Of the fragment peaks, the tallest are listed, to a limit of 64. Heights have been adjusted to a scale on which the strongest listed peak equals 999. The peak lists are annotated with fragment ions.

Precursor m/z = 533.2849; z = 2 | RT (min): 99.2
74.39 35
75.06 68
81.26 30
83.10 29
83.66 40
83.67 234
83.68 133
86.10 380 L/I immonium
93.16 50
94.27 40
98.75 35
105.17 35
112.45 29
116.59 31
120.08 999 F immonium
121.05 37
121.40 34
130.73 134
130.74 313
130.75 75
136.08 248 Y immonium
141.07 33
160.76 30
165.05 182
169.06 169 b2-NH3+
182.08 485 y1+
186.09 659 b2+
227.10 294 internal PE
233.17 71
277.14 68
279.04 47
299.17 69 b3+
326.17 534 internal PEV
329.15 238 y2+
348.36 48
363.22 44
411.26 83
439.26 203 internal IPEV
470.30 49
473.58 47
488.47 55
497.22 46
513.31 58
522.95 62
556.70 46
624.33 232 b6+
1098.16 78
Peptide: GQIPEVIFY, very strong, 99%
Precursor mass error: +0.9 ppm
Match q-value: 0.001
From protein: BTB/POZ domain-containing protein 2 (BTBD2, Q9BX70)
Protein positions: 516-524

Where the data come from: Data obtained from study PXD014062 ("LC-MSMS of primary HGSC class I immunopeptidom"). The biological material was derived from Homo sapiens. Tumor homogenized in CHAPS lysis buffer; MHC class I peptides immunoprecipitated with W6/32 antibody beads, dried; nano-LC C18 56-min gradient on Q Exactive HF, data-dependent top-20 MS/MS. The sample: material: ovarian tumor tissue; clinical group: high-grade serous ovarian carcinoma; extract: MHC class I immunoprecipitated peptides (W6/32). Undigested sample; no protease applied. MS/MS acquired on Q Exactive HF.